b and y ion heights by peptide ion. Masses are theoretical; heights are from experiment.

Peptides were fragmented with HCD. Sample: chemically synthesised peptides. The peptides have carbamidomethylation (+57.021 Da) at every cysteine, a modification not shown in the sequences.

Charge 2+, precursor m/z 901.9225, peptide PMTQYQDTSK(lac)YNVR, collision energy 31
175.119 -> 64 <y_1>,
229.101 -> 87 <b_2>,
274.187 -> 22 <y_2>,
330.148 -> 48 <b_3>,
388.230 -> 22 <y_3>,
458.207 -> 49 <b_4>,
551.294 -> 27 <y_4>,
621.270 -> 24 <b_5>,
673.323 -> 2 <y_10++>,
749.329 -> 4 <b_6>,
751.410 -> 21 <y_5>,
838.442 -> 40 <y_6>,
864.356 -> 7 <b_7>,
939.489 -> 72 <y_7>,
965.403 -> 1 <b_8>,
1054.516 -> 80 <y_8>,
1182.575 -> 70 <y_9>,
1345.638 -> 100 <y_10>,
1415.615 -> 1 <b_11>,
1473.697 -> 19 <y_11>,
1574.745 -> 30 <y_12>,
1705.785 -> 7 <y_13>

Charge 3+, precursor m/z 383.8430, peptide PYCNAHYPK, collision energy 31
147.113 -> 57 <y_1>,
244.166 -> 100 <y_2>,
261.123 -> 23 <b_2>,
272.648 -> 16 <y_4++>,
308.166 -> 6 <y_5++>,
372.150 -> 44 <b_6++>,
407.229 -> 29 <y_3>,
421.154 -> 6 <b_3>,
445.203 -> 45 <y_7++>,
453.682 -> 16 <b_7++>,
502.208 -> 2 <b_8++>,
526.735 -> 49 <y_8++>,
535.197 -> 13 <b_4>,
544.288 -> 12 <y_4>,
606.234 -> 14 <b_5>,
615.325 -> 12 <y_5>,
729.368 -> 20 <y_6>,
743.293 -> 19 <b_6>,
889.398 -> 11 <y_7>,
906.356 -> 4 <b_7>

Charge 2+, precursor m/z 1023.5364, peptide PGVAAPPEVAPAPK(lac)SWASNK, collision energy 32
147.113 -> 4 <y_1>,
155.081 -> 13 <b_2>,
254.150 -> 22 <b_3>,
261.156 -> 4 <y_2>,
325.187 -> 38 <b_4>,
348.188 -> 6 <y_3>,
396.224 -> 59 <b_5>,
419.225 -> 4 <y_4>,
493.277 -> 16 <b_6>,
579.301 -> 1 <y_10++>,
605.304 -> 1 <y_5>,
692.336 -> 6 <y_6>,
719.372 -> 2 <b_8>,
721.388 -> 1 <b_15++>,
777.402 -> 4 <y_14++>,
818.441 -> 12 <b_9>,
825.928 -> 100 <y_15++>,
861.446 -> 6 <y_16++>,
889.478 -> 14 <b_10>,
989.505 -> 14 <y_8>,
1057.568 -> 2 <b_12>,
1060.542 -> 1 <y_9>,
1157.595 -> 32 <y_10>,
1228.632 -> 9 <y_11>,
1327.700 -> 4 <y_12>,
1441.769 -> 1 <b_15>,
1456.743 -> 1 <y_13>,
1553.796 -> 12 <y_14>,
1650.849 -> 51 <y_15>,
1698.885 -> 1 <b_17>,
1721.886 -> 9 <y_16>,
1792.923 -> 3 <y_17>

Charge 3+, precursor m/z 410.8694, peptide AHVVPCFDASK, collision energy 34
147.113 -> 40 <y_1>,
209.103 -> 61 <b_2>,
234.145 -> 34 <y_2>,
252.650 -> 2 <b_5++>,
305.182 -> 31 <y_3>,
308.172 -> 100 <b_3>,
407.240 -> 71 <b_4>,
412.684 -> 1 <y_7++>,
420.209 -> 29 <y_4>,
504.293 -> 4 <b_5>,
567.277 -> 20 <y_5>,
664.324 -> 3 <b_6>,
727.308 -> 7 <y_6>

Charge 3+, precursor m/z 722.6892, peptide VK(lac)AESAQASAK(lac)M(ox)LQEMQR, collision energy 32
175.119 -> 71 <y_1>,
294.155 -> 1 <b_5++>,
300.192 -> 75 <b_2>,
303.178 -> 56 <y_2>,
329.674 -> 37 <b_6++>,
371.229 -> 31 <b_3>,
393.703 -> 57 <b_7++>,
402.705 -> 2 <y_6++>,
429.222 -> 33 <b_8++>,
434.218 -> 68 <y_3>,
472.738 -> 2 <b_9++>,
476.223 -> 15 <y_7++>,
500.271 -> 25 <b_4>,
508.256 -> 4 <b_10++>,
563.261 -> 91 <y_4>,
576.281 -> 40 <y_8++>,
587.304 -> 26 <b_5>,
608.314 -> 28 <b_11++>,
611.800 -> 4 <y_9++>,
655.316 -> 5 <y_10++>,
658.341 -> 44 <b_6>,
681.832 -> 4 <b_12++>,
691.319 -> 83 <y_5>,
786.399 -> 47 <b_7>,
804.403 -> 100 <y_6>,
857.436 -> 32 <b_8>,
866.925 -> 7 <b_15++>,
898.419 -> 6 <y_15++>,
944.468 -> 13 <b_9>,
951.439 -> 82 <y_7>,
1015.505 -> 11 <b_10>,
1151.555 -> 38 <y_8>,
1215.622 -> 6 <b_11>,
1222.592 -> 18 <y_9>,
1309.624 -> 12 <y_10>,
1362.657 -> 3 <b_12>,
1380.661 -> 2 <y_11>,
1508.720 -> 9 <y_12>